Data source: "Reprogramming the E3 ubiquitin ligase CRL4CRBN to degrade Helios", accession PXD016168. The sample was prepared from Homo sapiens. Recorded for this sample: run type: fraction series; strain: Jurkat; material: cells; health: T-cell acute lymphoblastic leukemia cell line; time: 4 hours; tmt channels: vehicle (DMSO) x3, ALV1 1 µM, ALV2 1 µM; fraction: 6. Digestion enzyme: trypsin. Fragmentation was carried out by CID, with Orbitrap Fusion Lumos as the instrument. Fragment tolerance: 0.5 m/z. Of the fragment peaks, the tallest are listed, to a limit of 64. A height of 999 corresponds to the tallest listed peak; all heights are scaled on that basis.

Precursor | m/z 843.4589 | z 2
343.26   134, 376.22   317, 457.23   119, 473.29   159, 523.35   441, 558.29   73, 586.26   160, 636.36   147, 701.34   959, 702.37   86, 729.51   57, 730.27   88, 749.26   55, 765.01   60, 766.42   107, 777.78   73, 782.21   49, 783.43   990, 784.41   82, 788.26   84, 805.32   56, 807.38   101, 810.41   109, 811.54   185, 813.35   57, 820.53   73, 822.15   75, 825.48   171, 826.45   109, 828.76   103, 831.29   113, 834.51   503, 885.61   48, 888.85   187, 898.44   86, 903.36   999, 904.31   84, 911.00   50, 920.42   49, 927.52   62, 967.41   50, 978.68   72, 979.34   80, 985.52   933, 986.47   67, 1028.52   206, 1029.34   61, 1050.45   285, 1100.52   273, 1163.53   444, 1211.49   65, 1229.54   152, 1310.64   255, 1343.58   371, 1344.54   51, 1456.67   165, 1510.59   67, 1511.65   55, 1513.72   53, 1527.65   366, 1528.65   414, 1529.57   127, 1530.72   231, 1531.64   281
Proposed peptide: (+229.16)-LNEDSDFIFK(+229.16)
Assignment confidence: almost certain, 99%
Bond coverage: 9 of 9
Source protein: Isoform MEFA of Myocyte-specific enhancer factor 2A (MEF2A, Q02078-2)
Neutral mass: 1684.903 Da
Fragment assignments: 343.26 b1, 376.22 y1, 457.23 b2, 523.35 y2, 558.29 a3, 586.26 b3, 636.36 y3, 701.34 b4, 702.37 b4 M+1, 766.42 y4-NH3, 783.43 y4, 784.41 y4 M+1, 788.26 b5, 834.51 precursor-H2O²⁺, 898.44 y5, 903.36 b6, 904.31 b6 M+1, 967.41 y6-H2O, 985.52 y6, 986.47 y6 M+1, 1050.45 b7, 1100.52 y7, 1163.53 b8, 1211.49 y8-H2O, 1229.54 y8, 1310.64 b9, 1343.58 y9, 1344.54 y9 M+1